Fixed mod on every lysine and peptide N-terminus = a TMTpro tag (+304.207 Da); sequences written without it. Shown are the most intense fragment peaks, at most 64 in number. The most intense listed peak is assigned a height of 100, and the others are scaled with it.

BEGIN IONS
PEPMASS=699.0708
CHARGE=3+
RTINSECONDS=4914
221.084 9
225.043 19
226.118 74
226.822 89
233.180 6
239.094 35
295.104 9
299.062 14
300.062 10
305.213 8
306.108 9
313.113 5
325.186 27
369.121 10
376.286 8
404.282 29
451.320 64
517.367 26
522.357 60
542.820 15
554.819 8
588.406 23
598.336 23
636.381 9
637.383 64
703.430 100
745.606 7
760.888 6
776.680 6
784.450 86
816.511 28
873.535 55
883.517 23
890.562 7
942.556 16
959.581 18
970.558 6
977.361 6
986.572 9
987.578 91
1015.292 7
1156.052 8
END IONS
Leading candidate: VLADIGNPQVFN(deam)AK (0.99)
PTMs: deamidation on N12; Elemental formula: C83[13C]14H157N19[15N]4O27; Mass error: -3.1 ppm; Explained intensity: 70%; Bonds covered: 12 of 13; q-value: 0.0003; Organism: Bdellovibrio bacteriovorus; Residues whose order the peaks leave open: P8-Q9
Fragment assignments: 226.118 is int(PQ), 305.213 is cleaved tag, 325.186 is int(PQV), 376.286 is a1+, 404.282 is b1+, 451.320 is y1+, 517.367 is b2+, 522.357 is y2+, 554.819 is y7++, 588.406 is b3+, 637.383 is y3+, 703.430 is b4+, 784.450 is y4+, 816.511 is b5+, 873.535 is b6+, 883.517 is y5+, 959.581 is a7+, 970.558 is b7-NH3+, 987.578 is b7+

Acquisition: Peptides were generated by digestion with trypsin. Mass spectrometer used: Orbitrap Fusion Lumos.